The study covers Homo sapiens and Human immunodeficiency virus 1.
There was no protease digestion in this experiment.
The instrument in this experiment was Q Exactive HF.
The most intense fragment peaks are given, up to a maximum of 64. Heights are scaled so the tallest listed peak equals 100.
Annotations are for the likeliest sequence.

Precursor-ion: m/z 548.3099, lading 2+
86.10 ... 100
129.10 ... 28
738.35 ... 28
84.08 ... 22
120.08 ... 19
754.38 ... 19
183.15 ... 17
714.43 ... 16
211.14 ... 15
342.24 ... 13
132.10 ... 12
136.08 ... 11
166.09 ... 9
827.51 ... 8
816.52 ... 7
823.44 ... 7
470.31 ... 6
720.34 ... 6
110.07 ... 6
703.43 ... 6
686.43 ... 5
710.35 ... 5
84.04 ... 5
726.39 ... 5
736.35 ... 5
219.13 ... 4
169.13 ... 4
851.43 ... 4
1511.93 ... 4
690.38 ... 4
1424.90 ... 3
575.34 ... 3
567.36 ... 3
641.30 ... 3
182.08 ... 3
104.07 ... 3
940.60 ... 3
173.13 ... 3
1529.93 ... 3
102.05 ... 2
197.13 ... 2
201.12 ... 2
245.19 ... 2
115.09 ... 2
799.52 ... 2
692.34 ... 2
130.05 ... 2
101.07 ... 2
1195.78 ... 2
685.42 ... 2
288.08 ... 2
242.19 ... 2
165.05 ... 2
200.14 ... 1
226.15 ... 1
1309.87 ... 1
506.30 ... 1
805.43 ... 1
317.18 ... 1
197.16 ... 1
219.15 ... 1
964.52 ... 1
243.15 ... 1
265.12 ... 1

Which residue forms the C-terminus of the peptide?
Leucine or isoleucine [L/I].

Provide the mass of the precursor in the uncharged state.
1094.605 Da, i.e. (m/z − 1.00728) × 2.

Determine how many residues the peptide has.
9 residues long.

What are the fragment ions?
- y1 +L, 132.10
- y2 +I, 245.19
- y3 +P, 342.24
- b5, 641.30
- b6 +I, 754.38
- b7 +P, 851.43
- b8 +I, 964.52
- b6-CH4SO, 690.38
- a6, 726.39
- a7, 823.44
- int. KTYI, 506.30
- Imm-K-NH3, 84.08
- Imm-L/I, 86.10
- Imm-Y, 136.08

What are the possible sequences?
M[+15.9949]TKTYIPIL
Reliability: fairly confident, 95%

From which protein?
Transmembrane protein 69 (TMEM69, Q5SWH9, Homo sapiens), residues 117 to 125.